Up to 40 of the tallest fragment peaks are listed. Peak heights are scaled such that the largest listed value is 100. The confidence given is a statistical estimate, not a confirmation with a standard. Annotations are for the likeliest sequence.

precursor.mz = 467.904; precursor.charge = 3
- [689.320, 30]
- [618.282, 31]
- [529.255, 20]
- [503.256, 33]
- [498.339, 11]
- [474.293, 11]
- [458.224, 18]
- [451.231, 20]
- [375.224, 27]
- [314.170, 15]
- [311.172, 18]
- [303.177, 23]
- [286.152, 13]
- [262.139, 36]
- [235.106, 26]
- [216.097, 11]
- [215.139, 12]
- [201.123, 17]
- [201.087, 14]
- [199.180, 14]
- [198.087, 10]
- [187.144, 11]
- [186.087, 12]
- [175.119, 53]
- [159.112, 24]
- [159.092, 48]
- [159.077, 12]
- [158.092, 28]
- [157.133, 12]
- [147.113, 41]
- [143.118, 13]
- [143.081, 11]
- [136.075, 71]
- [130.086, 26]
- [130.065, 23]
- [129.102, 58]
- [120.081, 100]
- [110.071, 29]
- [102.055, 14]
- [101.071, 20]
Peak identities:
ion	m/z
y1	175.119
y2	303.177
y4	503.256
y5	618.282
y6	689.320
b2	216.097
b4	458.224
b5	529.255
y1-NH3	158.092
y2-NH3	286.152
b2-H2O	198.087
b3-H2O	311.172
a1	101.071
internal LEA	314.170
imm. E	102.055
Match: (cam)-ASLEAAIADAEQR [likely, 75%] or something unlisted [unlikely, 25%]
Precursor neutral mass: 1400.690 Da

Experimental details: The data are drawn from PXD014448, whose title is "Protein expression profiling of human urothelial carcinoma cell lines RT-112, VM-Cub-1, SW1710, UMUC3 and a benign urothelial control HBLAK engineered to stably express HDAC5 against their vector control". The sample derives from Homo sapiens. Cells lysed in urea/thiourea/CHAPS buffer, proteins stacked in acrylamide gel, in-gel trypsin digestion; label-free LC-MS on Ultimate 3000 RSLC with 2 h gradient and Q Exactive Plus, data-dependent top10; MaxQuant LFQ. Recorded for this sample: strain: RT-112; material: cultured cells; genotype: HDAC5 overexpression (lentiviral); health: urothelial carcinoma; medium: DMEM GlutaMAX with 10% fetal calf serum. Protease for the digest: trypsin. Fragment ions were generated by HCD.